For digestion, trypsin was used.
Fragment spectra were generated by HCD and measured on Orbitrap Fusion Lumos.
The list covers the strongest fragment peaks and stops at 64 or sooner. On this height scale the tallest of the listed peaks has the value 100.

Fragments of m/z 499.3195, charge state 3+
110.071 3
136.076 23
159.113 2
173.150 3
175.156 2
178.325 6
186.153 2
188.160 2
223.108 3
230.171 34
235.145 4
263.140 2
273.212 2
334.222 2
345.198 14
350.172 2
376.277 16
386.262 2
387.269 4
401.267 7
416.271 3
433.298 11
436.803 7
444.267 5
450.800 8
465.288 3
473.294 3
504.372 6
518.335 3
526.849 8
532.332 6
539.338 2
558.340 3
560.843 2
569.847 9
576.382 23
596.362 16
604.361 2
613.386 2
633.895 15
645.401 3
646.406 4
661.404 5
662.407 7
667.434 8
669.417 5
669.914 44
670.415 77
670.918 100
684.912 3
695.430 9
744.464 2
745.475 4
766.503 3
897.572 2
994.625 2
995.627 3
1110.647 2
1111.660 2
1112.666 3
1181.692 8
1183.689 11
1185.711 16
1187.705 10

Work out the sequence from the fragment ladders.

With a charge of 3+, the precursor at m/z 499.3195 amounts to 1494.937 Da as a neutral molecule.

Stepping through the y ions from the C-terminus, beginning from water plus a proton (19.018):
y1 376.277: +357.259 = K(+229.16)
y2 433.298: +57.021 = G
y3 596.362: +163.064 = Y
y4 695.430: +99.068 = V
Difference between MH+ and the last y ion: 800.51 = a gap of unknown composition

b series, reading in from the N-terminus, initial value a proton (1.007):
b1 345.198: +344.191 = D with the terminal +229.16
b2 444.267: +99.069 = V

b 444.267 plus y 695.430 differs from the neutral mass plus two protons by 357.25 = K(+229.16)

matched_peptide = (tmt)-DVK(tmt)VYGK(tmt); calculated_mass = 1494.938 Da.

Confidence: secure, 99%
Fragment assignments: 376.277 -> y1 +K(tmt); 433.298 -> y2 +G; 596.362 -> y3 +Y; 695.430 -> y4 +V; 526.849 -> y5²⁺ +K(tmt); 576.382 -> y6²⁺ +V; 345.198 -> b1 +(tmt)-D; 444.267 -> b2 +V; 401.267 -> b3²⁺ +K(tmt); 450.800 -> b4²⁺ +V; 532.332 -> b5²⁺ +Y; 560.843 -> b6²⁺ +G; 518.335 -> y5-NH3²⁺; 416.271 -> a2; 136.076 -> Imm-Y; 230.171 -> whole tag